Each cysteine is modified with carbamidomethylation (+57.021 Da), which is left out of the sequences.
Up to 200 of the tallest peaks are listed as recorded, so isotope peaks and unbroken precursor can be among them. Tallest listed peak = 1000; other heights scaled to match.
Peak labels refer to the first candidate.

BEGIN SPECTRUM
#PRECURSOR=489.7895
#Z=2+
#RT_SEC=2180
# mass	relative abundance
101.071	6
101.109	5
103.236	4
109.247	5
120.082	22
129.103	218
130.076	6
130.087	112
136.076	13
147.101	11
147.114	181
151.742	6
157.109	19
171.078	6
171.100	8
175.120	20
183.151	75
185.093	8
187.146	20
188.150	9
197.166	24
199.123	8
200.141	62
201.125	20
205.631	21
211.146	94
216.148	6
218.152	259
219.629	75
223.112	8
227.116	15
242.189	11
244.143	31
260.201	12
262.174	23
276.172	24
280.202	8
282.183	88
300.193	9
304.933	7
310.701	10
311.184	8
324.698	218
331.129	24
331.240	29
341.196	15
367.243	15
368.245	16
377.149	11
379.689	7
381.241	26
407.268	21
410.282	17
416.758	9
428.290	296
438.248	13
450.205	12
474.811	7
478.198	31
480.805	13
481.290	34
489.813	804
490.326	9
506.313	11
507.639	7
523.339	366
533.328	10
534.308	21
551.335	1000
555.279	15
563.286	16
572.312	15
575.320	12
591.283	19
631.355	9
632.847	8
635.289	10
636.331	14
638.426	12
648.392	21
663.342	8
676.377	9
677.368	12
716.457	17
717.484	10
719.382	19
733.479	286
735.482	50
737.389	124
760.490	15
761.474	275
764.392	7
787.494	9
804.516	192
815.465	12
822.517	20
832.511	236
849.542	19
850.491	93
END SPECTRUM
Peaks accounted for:
mz,ion
147.11,y1 +K
260.20,y2 +I
407.27,y3 +F
636.33,y5 +ND
737.39,y6 +T
850.49,y7 +I
242.19,b2 +KI
572.31,b5 +TND
719.38,b6 +F
129.10,y1-H2O
130.09,y1-NH3
555.28,b5-NH3
101.11,a1
120.08,imm F
Candidate: KITNDFIK (prob. 0.90)
Molecular formula: C45H75N11O13
Error: +10.1 ppm
Bond coverage: 6 of 7
Residues whose order the peaks leave open: N4-D5

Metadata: Protease used: trypsin. Tandem mass spectra were obtained on Orbitrap Fusion Lumos by means of HCD fragmentation.